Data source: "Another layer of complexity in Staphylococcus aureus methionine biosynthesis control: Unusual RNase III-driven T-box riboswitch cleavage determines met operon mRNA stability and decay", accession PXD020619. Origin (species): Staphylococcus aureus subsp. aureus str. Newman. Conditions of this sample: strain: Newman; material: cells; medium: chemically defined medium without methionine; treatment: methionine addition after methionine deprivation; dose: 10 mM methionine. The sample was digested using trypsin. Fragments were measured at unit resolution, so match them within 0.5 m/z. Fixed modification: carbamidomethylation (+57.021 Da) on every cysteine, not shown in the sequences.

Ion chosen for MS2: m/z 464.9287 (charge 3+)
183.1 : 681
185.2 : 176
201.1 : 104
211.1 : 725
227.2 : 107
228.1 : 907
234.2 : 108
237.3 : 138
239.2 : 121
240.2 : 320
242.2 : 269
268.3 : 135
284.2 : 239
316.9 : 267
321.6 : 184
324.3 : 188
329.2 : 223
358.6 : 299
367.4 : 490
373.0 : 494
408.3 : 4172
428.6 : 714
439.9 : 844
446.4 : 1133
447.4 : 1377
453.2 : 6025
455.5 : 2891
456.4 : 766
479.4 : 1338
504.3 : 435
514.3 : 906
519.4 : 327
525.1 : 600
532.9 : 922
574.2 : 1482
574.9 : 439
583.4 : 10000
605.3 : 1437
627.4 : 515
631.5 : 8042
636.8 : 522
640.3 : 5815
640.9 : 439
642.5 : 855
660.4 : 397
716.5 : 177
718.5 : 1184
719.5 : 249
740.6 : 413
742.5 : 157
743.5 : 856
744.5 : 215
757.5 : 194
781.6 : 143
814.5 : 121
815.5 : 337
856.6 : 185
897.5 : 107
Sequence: LNTAHITYPLNK[+8.0142]
Match confidence: 0.99
Molecular formula: C57[13C]6H101N15[15N]2O18
Theoretical neutral mass: 1391.7652 Da
Mass error: -0.7 ppm
Intensity explained: 49%
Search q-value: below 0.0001
Source protein: Glycosyl transferase group 2 family protein (NWMN_0192, A0A0H3KA99)
Taxon: Staphylococcus aureus
Order not fixed by the main ion series: A4-H5, P9-K12
Fragment matches:
- b2-NH3, 211.1
- b2, 228.1
- y4 2+, 240.2
- b3, 329.2
- y4, 479.4
- b5-H2O, 519.4
- y9 2+, 532.9
- y10 2+, 583.4
- y11-H2O 2+, 631.5
- y11 2+, 640.3
- y5, 642.5
- y6, 743.5
- y6 M+1, 744.5
- y7, 856.6